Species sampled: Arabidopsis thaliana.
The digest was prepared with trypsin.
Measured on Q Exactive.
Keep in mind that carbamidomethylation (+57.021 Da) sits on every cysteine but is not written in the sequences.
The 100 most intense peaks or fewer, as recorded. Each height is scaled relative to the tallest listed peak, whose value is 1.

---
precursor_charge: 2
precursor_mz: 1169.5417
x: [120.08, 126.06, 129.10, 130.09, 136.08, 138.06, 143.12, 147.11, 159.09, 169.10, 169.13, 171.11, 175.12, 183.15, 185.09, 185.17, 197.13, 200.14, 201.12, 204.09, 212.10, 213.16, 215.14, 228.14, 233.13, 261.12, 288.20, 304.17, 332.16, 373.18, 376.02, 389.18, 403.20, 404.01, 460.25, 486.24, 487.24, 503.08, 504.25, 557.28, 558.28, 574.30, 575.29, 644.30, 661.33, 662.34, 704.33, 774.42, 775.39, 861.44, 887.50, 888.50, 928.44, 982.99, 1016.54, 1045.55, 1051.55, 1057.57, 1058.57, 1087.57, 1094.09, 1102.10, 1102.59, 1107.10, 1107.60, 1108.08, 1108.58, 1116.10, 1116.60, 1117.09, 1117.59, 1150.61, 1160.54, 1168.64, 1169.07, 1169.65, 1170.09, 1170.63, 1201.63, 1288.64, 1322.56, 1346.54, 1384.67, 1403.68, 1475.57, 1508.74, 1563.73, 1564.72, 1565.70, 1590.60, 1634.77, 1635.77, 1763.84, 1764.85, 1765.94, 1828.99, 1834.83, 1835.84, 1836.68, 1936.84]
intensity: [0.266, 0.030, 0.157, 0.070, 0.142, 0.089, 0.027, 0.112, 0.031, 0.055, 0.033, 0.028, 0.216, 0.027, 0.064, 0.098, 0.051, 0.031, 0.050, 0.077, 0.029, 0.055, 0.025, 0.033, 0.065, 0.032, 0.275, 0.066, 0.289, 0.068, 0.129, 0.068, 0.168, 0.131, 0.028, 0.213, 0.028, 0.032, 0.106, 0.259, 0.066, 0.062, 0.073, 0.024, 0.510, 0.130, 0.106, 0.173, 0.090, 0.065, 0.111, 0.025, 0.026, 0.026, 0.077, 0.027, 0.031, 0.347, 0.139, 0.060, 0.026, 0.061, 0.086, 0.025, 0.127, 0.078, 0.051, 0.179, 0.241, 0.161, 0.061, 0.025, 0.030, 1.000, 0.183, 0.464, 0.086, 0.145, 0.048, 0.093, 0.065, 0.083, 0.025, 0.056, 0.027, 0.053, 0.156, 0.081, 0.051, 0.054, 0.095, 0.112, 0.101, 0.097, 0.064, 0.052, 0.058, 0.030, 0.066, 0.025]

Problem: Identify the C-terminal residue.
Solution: Arginine, i.e. R.

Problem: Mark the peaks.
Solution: 120.08 = imm F; 175.12 = y1; 185.09 = b2; 201.12 = internal IS; 288.20 = y2; 304.17 = a3; 332.16 = b3; 403.20 = b4; 460.25 = y4; 486.24 = b5-H2O; 487.24 = b5-H2O isotope; 504.25 = b5; 557.28 = b6-H2O; 558.28 = b6-H2O isotope; 574.30 = y5; 575.29 = b6; 644.30 = y6-NH3; 661.33 = y6; 662.34 = y6 isotope; 704.33 = b7; 774.42 = y7; 887.50 = y8; 888.50 = y8 isotope; 1016.54 = y9; 1087.57 = y10; 1160.54 = precursor-H2O++; 1201.63 = y11; 1288.64 = y12; 1322.56 = b13; 1403.68 = y13; 1563.73 = y14; 1564.72 = y14 isotope; 1634.77 = y15; 1635.77 = y15 isotope; 1834.83 = y17; 1835.84 = y17 isotope

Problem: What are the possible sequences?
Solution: (ac)-AAFATAEACDSNAELISNGDLR
Reliability: 0.99

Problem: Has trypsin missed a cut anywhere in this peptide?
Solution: The peptide contains none.